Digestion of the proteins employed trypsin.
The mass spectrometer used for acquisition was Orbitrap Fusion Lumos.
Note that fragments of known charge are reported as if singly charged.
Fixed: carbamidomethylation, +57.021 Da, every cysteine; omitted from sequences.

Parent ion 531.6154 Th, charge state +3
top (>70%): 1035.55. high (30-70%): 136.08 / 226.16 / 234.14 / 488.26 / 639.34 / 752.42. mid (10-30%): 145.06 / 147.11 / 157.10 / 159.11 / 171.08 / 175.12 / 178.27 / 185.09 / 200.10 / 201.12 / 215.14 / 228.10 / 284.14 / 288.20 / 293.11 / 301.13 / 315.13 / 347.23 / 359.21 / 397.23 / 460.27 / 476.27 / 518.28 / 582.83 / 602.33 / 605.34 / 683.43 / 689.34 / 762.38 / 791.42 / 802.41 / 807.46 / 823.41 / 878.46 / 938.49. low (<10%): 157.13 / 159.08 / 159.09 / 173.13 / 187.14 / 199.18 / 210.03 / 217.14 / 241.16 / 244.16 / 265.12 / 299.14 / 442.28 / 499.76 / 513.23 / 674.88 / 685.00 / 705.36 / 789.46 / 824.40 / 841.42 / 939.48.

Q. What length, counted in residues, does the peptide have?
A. Number of residues: 14.

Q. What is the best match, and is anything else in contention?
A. SGTSPKPWIYEISK
Match probability: 0.99

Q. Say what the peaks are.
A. y1 = 147.11, y2 = 234.14, y3 = 347.23, y4 = 476.27, y5 = 639.34, y6 = 752.42, y7 = 938.49, y8 = 1035.55, y8(2+) = 518.28, b2 = 145.06, b8 = 841.42, b3-H2O = 228.10, b4-H2O = 315.13, b8-H2O = 823.41, b8-NH3 = 824.40, SP-CO internal = 157.10, GT internal = 159.08, IS-CO internal = 173.13, SP internal = 185.09, IS internal = 201.12, PK internal = 226.16, YE-CO internal = 265.12, PW internal = 284.14, YE internal = 293.11, PWI internal = 397.23, PWIYEI internal = 802.41, immonium Y = 136.08, immonium W = 159.09

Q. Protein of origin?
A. Ig kappa chain V-VI region XRPC 44 (P01675, Mus musculus), residues 39 to 52 (other genes whose proteins hold it: 5).

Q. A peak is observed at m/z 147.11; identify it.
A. m/z 147.11 is due to y1, that is, the last residue (K), charge 1+.

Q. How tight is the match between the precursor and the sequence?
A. Against the calculated m/z of 531.6155, the error is -0.1 ppm.

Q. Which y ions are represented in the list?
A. y1, y2, y3, y4, y5, y6, y7 and y8.